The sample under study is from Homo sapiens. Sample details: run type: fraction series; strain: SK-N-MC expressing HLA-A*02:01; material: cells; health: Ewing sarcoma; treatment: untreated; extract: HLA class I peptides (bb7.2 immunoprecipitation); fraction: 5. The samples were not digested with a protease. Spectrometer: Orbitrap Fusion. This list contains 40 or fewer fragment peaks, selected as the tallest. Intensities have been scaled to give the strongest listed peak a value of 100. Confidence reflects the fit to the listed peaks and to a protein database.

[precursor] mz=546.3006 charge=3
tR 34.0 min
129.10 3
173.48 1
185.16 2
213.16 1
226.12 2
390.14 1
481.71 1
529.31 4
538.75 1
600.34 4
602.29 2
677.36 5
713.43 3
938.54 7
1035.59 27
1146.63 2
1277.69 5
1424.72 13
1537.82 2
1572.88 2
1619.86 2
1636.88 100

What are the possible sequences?
VLM[+15.9949]NQPPQIAPKRE
Conf.: secure

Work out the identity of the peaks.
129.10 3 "n/a"
173.48 1 "n/a"
185.16 2 "a2"
213.16 1 "b2"
226.12 2 "n/a"
390.14 1 "internal M[+15.9949]NQ"
481.71 1 "n/a"
529.31 4 "y4"
538.75 1 "n/a"
600.34 4 "y5"
602.29 2 "b5"
677.36 5 "n/a"
713.43 3 "y6"
938.54 7 "y8"
1035.59 27 "y9"
1146.63 2 "y10-NH3"
1277.69 5 "y11"
1424.72 13 "y12"
1537.82 2 "y13"
1572.88 2 "n/a"
1619.86 2 "n/a"
1636.88 100 "precursor"

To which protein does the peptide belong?
Eukaryotic translation initiation factor 4 gamma 1 (EIF4G1, Q04637), residues 163 to 176.